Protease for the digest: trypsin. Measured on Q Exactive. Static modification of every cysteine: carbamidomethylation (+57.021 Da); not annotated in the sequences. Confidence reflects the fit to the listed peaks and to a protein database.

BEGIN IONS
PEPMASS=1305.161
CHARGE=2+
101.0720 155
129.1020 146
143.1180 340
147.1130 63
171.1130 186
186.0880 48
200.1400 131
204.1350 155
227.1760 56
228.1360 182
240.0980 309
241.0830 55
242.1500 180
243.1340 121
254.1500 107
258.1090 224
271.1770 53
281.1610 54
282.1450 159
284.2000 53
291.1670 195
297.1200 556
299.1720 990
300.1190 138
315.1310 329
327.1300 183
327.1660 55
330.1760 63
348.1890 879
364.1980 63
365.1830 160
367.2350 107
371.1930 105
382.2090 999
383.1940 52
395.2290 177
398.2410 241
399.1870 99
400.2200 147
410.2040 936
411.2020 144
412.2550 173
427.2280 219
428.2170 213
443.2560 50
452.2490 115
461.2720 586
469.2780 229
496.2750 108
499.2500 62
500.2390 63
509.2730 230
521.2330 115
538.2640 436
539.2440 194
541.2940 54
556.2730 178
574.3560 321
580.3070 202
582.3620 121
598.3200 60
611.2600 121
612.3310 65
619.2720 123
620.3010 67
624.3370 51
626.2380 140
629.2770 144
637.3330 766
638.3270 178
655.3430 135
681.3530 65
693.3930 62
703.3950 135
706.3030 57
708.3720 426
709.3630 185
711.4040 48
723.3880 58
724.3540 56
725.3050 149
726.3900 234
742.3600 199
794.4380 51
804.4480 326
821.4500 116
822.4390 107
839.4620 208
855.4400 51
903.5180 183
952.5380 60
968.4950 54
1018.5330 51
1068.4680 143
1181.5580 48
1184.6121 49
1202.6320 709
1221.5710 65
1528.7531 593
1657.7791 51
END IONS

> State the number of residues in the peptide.
25 residues long.

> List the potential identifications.
1) EQGIQVALLEPNDPSDVTEIIGSGK (confidence 0.90)

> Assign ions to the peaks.
  101.0720 imm Q
  129.1020 y1-H2O
  143.1180 internal GI-CO
  147.1130 y1
  171.1130 internal GI
  186.0880 internal QG
  200.1400 internal QV-CO
  204.1350 y2
  227.1760 internal LL
  228.1360 internal QV
  240.0980 b2-H2O
  241.0830 b2-NH3
  242.1500 internal IQ
  243.1340 internal LE
  258.1090 b2
  284.2000 internal VAL
  291.1670 y3
  297.1200 b3-H2O
  299.1720 internal QGI
  300.1190 internal DPS
  315.1310 b3
  327.1300 internal PND
  330.1760 y4-H2O
  348.1890 y4
  398.2410 internal GIQV
  399.1870 internal PSDV
  400.2200 a4
  410.2040 b4-H2O
  412.2550 internal IQVA
  427.2280 internal QGIQ
  428.2170 b4
  461.2720 y5
  500.2390 internal PSDVT
  538.2640 b5-H2O
  539.2440 b5-NH3
  556.2730 b5
  574.3560 y6
  629.2770 internal PSDVTE
  637.3330 b6-H2O
  655.3430 b6
  703.3950 y7
  708.3720 b7-H2O
  804.4480 y8
  821.4500 b8-H2O
  822.4390 b8-NH3
  839.4620 b8
  903.5180 y9
  1184.6121 y12-H2O
  1202.6320 y12
  1528.7531 y15
  1657.7791 y16

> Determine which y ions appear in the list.
y1, y2, y3, y4, y5, y6, y7, y8, y9, y12, y15 and y16.

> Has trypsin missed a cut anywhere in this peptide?
Missed cleavages: none.

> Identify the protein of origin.
4-amino-5-hydroxymethyl-2-methylpyrimidine phosphate synthase (nmt-1, A7UXC1), residues 32 to 56.

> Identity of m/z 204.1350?
Assignment for m/z 204.1350: y2, i.e. the last 2 residues (GK), charge 1+.